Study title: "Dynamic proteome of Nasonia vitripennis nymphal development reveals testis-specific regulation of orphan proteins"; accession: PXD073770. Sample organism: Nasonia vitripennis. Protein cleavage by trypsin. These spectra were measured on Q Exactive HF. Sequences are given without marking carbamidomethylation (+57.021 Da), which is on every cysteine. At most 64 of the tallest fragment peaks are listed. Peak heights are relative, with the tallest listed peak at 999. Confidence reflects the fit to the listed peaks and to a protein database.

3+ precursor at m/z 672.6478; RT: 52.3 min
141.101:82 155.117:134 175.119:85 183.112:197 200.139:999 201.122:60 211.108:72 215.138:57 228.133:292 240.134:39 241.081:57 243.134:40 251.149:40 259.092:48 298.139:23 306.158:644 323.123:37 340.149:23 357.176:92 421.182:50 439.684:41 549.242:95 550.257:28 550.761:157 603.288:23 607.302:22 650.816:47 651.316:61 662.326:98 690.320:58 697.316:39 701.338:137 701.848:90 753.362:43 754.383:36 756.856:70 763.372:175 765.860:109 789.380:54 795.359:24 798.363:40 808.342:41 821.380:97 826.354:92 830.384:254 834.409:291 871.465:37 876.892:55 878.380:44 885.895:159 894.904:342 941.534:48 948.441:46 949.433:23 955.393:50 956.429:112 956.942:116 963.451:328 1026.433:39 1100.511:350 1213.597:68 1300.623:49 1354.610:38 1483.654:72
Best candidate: NLEEETSLHEATLQDMR
P(correct): 99%
Elemental formula: C82H134N24O33S
Calculated monoisotopic mass: 2014.9266 Da
Backbone bonds with an ion: 15 of 16
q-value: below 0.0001
Fragment annotation:
a2	200.139
y2	306.158
y9	1100.511
y15^2	894.904
y8	963.451
b2	228.133
y7	834.409
y14^2	830.384
SL-18 internal	183.112
y6	763.372
y15-18^2	885.895
y9^2	550.761
y12^2	701.338
y13^2	765.860
y5	662.326
y14-18^2	821.380
y4	549.242
b3	357.176
y1	175.119
b2-17	211.108
y13-18^2	756.856
y10	1213.597
y11^2 13C	651.316
SL internal	201.122
EE-18 internal	241.081
TL internal	215.138
b14-18^2	789.380
y3	421.182
y11	1300.623
EE internal	259.092
y11^2	650.816
LE internal	243.134
LH internal	251.149
b12	1354.610
b3-17	340.149
y10^2	607.302